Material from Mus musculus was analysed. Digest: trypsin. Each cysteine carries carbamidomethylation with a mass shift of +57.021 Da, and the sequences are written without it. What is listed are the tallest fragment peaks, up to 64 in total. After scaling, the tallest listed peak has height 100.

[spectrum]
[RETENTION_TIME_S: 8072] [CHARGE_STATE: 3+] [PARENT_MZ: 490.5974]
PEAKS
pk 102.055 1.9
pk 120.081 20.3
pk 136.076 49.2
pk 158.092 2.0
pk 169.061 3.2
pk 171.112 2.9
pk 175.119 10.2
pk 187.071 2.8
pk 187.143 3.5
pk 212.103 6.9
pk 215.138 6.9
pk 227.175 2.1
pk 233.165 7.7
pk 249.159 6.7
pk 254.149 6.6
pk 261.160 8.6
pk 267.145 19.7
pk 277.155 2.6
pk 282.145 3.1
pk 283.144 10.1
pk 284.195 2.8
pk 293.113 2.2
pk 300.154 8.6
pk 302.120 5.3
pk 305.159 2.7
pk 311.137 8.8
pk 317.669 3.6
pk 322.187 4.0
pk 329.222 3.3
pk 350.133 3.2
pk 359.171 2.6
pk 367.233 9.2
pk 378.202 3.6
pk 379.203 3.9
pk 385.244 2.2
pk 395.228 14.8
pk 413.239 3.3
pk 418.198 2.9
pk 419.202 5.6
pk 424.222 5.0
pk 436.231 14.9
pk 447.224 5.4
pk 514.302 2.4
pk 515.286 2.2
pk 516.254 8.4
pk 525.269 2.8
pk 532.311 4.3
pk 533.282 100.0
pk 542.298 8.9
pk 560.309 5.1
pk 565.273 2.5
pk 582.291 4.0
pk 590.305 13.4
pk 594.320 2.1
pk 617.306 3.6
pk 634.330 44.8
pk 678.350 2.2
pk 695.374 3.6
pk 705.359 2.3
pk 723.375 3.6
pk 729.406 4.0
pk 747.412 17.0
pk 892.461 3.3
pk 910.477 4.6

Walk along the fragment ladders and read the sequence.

Precursor m/z 490.5974 at 3+ works out to 1468.770 Da neutral mass.

Start at 19.018 (water plus a proton) and follow the y series from the C-terminus:
y1 175.119: +156.101 = R
y2 322.187: +147.068 = F
y3 436.231: +114.044 = N
y4 533.282: +97.051 = P
y5 634.330: +101.048 = T
y6 747.412: +113.082 = L/I
y7 910.477: +163.065 = Y
Remainder from the last y ion to MH+: 559.30 = a gap that this step does not resolve

From the N-terminus, the b series, with one proton (1.007) as its origin:
b? 187.071: +186.064 = possibly W, or A + D, or E + G
b? 300.154: +113.083 = L/I
b? 413.239: +113.085 = L/I
b? 560.309: +147.070 = F
b? 723.375: +163.066 = Y

Sequence with mass gaps: {186.064}LLFYLTPNFR. Read L as L or I.

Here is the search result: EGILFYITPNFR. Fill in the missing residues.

186.064 Da is EG, whose residues add up to 186.064.
The peptide's calculated mass is 1468.771 Da.

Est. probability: 99%
Labelled peaks: a1 (102.06), imm. F (120.08), imm. Y (136.08), y1-17 (158.09), b2-18 (169.06), internal GI (171.11), y1 (175.12), b2 (187.07), internal IT-28 (187.14), internal PN (212.10), internal IT (215.14), internal IL (227.18), internal LF-28 (233.17), internal YI-28 (249.16), internal LF (261.16), y4(2+) (267.15), internal YI (277.16), b3-18 (282.15), internal FY-28 (283.14), internal GIL (284.20), b3 (300.15), y2-17 (305.16), internal FY (311.14), y5(2+) (317.67), y2 (322.19), internal PNF (359.17), internal YIT (378.20), a4 (385.24), b4-18 (395.23), b4 (413.24), y3-17 (419.20), internal LFY (424.22), y3 (436.23), y7-17(2+) (447.22), y4-17 (516.25), internal FYIT (525.27), a5 (532.31), y4 (533.28), b5-18 (542.30), b5 (560.31), y5-17 (617.31), y5 (634.33), a6 (695.37), b6-18 (705.36), b6 (723.38), y6-18 (729.41), y6 (747.41), y7-18 (892.46), y7 (910.48)